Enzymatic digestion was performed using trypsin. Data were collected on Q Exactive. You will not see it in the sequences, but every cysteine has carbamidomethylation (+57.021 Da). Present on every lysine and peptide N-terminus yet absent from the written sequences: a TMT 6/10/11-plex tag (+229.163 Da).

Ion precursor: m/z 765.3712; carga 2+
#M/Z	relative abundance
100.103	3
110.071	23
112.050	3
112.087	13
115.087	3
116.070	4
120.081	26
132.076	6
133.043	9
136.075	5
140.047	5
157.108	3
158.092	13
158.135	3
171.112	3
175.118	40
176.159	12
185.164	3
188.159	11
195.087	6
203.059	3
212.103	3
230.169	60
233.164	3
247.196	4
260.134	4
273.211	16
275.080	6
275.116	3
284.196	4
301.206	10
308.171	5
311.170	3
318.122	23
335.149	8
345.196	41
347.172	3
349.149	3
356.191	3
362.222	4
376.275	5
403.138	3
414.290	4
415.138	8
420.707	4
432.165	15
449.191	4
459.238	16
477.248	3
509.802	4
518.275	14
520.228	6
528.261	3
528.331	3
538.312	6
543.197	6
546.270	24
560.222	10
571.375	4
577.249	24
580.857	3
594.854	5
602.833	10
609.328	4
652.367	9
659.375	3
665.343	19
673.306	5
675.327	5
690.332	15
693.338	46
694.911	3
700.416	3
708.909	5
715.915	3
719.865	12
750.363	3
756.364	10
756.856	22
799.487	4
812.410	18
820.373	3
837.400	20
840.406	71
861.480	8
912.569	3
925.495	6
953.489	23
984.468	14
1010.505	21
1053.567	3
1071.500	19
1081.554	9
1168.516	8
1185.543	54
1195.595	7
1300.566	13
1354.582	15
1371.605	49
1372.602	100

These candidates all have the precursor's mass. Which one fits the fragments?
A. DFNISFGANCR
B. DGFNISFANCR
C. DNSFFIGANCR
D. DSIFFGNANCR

Candidate C, DNSFFIGANCR.

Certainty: 0.99
Peaks accounted for: 112.087 -> R-17 immonium | 120.081 -> F immonium | 133.043 -> C(cam) immonium | 157.108 -> y1-18 | 158.092 -> y1-17 | 171.112 -> int IG | 175.118 -> y1 | 230.169 -> whole tag | 275.080 -> int NC | 318.122 -> y2-17 | 335.149 -> y2 | 345.196 -> b1 | 349.149 -> int NSF | 356.191 -> int IGAN | 403.138 -> int GANC | 432.165 -> y3-17 | 449.191 -> y3 | 459.238 -> b2 | 518.275 -> a3 | 520.228 -> y4 | 528.261 -> b3-18 | 546.270 -> b3 | 560.222 -> y5-17 | 577.249 -> y5 | 665.343 -> a4 | 673.306 -> y6-17 | 675.327 -> b4-18 | 690.332 -> y6 | 693.338 -> b4 | 756.364 -> prec-18^2+ | 756.856 -> prec-17^2+ | 812.410 -> a5 | 820.373 -> y7-17 | 837.400 -> y7 | 840.406 -> b5 | 925.495 -> a6 | 953.489 -> b6 | 984.468 -> y8 | 1010.505 -> b7 | 1071.500 -> y9 | 1081.554 -> b8 | 1168.516 -> y10-17 | 1185.543 -> y10 | 1195.595 -> b9